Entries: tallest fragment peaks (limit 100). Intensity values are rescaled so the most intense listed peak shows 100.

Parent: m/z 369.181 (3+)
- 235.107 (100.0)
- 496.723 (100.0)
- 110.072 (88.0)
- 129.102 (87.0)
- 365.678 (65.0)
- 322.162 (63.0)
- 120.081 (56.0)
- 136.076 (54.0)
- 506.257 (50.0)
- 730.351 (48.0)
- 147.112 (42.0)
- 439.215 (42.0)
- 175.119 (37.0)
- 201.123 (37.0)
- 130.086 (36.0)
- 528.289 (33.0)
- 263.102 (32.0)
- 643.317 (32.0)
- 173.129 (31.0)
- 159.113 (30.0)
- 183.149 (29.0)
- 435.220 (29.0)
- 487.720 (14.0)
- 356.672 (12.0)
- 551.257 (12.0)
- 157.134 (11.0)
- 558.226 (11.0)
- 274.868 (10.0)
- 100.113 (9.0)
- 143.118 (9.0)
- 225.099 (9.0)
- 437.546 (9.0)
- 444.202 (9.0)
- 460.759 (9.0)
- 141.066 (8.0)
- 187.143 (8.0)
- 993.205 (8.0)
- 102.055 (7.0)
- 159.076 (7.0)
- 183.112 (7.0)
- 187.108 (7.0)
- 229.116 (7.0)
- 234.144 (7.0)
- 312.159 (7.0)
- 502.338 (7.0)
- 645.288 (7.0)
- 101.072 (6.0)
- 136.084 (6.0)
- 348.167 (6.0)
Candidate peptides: {"IDFSHANSSK": 0.99}
Modifications: none
Chemical formula: C47H72N14O17
Share of listed intensity explained: 71%
Observed mass: 1104.521 Da
Termini: one end was not made by the enzyme
Peak identities: 110.07 -> imm. H; 120.08 -> imm. F; 129.10 -> y1-H2O; 130.09 -> y1-NH3; 147.11 -> y1; 201.12 -> a2; 225.10 -> int. SH; 229.12 -> b2; 234.14 -> y2; 235.11 -> int. FS; 263.10 -> int. DF; 322.16 -> y6++; 356.67 -> y7-H2O++; 365.68 -> y7++; 435.22 -> y4; 439.22 -> y8++; 487.72 -> y9-H2O++; 496.72 -> y9++; 506.26 -> y5; 643.32 -> y6; 730.35 -> y7

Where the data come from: The sample was digested using trypsin. Tandem mass spectra were obtained on Q Exactive.